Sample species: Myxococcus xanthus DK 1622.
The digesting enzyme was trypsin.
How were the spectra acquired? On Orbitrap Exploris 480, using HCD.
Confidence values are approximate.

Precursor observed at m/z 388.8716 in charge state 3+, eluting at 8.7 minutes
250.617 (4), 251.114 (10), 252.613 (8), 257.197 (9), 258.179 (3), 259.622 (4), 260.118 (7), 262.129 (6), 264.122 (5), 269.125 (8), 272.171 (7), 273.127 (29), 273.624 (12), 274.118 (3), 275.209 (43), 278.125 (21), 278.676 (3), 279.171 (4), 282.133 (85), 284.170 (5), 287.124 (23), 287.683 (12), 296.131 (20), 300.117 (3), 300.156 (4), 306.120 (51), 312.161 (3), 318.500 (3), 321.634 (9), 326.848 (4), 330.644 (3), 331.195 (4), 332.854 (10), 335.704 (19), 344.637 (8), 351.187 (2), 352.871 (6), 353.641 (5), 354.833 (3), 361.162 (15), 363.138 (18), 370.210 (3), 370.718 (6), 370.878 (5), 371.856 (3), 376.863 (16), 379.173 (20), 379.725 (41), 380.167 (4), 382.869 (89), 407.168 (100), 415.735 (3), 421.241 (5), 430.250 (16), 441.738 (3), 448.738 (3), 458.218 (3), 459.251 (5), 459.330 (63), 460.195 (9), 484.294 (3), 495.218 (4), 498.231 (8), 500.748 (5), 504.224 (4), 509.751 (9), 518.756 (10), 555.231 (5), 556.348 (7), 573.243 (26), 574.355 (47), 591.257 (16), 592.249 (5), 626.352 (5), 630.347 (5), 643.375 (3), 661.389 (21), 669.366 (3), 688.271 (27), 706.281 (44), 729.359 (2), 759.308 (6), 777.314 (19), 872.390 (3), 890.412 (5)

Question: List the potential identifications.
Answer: (-17.03)-QGHTPSDALKK (0.99)

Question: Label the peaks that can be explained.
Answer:
m/z 275.21: y2
m/z 459.33: y4
m/z 574.36: y5
m/z 287.68: y5++
m/z 661.39: y6
m/z 331.20: y6++
m/z 379.73: y7++
m/z 430.25: y8++
m/z 332.85: y9+++
m/z 306.12: b3
m/z 407.17: b4
m/z 504.22: b5
m/z 252.61: b5++
m/z 591.26: b6
m/z 296.13: b6++
m/z 706.28: b7
m/z 353.64: b7++
m/z 777.31: b8
m/z 890.41: b9
m/z 509.75: b10++
m/z 257.20: y2-H2O
m/z 258.18: y2-NH3
m/z 556.35: y5-H2O
m/z 278.68: y5-H2O++
m/z 279.17: y5-NH3++
m/z 643.38: y6-H2O
m/z 370.72: y7-H2O++
m/z 421.24: y8-H2O++
m/z 573.24: b6-H2O
m/z 287.12: b6-H2O++
m/z 688.27: b7-H2O
m/z 344.64: b7-H2O++
m/z 759.31: b8-H2O
m/z 872.39: b9-H2O
m/z 500.75: b10-H2O++
m/z 278.13: a3
m/z 379.17: a4
m/z 382.87: prec-H2O+++
m/z 300.12: PSD internal
m/z 300.16: DAL internal